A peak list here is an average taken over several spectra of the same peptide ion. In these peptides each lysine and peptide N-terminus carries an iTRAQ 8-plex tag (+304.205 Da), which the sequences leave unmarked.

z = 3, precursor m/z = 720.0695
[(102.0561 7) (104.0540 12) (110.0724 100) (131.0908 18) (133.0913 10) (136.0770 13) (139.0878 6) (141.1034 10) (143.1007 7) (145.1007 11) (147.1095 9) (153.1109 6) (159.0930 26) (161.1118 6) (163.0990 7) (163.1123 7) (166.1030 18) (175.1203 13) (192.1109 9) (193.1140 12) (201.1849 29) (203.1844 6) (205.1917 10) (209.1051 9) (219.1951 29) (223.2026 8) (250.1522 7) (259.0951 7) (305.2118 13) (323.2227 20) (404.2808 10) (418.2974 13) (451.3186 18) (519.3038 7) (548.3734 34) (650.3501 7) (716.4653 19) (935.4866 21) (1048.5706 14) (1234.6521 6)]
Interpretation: VN[Deamidated]MVADLWHAPAPK
Match confidence: high
Alternative assignments: -
Modifications: deamidation on N2
Monoisotopic mass: 2157.1866 Da
Bond coverage: 9 of 13
Residues whose order the peaks leave open: V4-D6, H9-A10, P11-A12
Ions assigned: 104.05: immonium M; 110.07: immonium H; 159.09: immonium W; 209.11: internal HA; 305.21: cleaved tag; 404.28: b1; 451.32: y1; 519.30: b2; 548.37: y2; 650.35: b3; 716.47: y4; 935.49: b6; 1048.57: b7; 1234.65: b8

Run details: Origin (species): Escherichia coli. The method of fragmentation was HCD.